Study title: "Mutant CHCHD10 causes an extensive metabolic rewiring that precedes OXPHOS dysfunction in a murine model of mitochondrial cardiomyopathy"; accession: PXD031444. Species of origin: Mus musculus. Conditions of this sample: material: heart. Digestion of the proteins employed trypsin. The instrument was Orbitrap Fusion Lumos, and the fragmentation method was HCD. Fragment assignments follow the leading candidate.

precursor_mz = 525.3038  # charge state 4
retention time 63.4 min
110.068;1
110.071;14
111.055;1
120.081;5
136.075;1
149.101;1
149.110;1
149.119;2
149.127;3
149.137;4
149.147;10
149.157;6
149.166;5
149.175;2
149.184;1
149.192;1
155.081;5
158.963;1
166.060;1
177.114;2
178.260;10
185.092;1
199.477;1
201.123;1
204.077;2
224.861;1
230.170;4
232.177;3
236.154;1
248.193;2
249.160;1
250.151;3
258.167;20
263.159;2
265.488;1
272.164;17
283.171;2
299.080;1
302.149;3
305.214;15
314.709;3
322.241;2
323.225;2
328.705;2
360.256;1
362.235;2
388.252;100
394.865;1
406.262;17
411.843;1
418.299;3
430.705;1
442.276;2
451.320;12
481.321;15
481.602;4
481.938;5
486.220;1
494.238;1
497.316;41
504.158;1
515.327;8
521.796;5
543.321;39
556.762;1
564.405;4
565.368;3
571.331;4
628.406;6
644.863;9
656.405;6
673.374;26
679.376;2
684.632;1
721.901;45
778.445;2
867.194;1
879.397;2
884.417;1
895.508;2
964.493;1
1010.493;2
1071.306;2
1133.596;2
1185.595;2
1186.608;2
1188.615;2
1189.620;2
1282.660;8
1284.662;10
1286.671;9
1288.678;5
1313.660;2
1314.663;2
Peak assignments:
  451.320 y1
  564.405 y2
  521.796 y7(2+)
  571.331 y8(2+)
  644.863 y9(2+)
  673.374 y10(2+)
  721.901 y11(2+)
  778.445 y12(2+)
  406.262 b1
  543.321 b2
  272.164 b2(2+)
  656.405 b3
  328.705 b3(2+)
  263.159 b2-H2O(2+)
  1189.620 b8-H2O
  515.327 a2
  628.406 a3
  302.149 int(PGF)
  110.071 imm(H)
  120.081 imm(F)
  305.214 cleaved tag
Top candidate: [TMTpro]-THLPGFVEQAGALK[TMTpro] + a sodium ion in place of a proton (+21.982 Da) (site open) [0.90]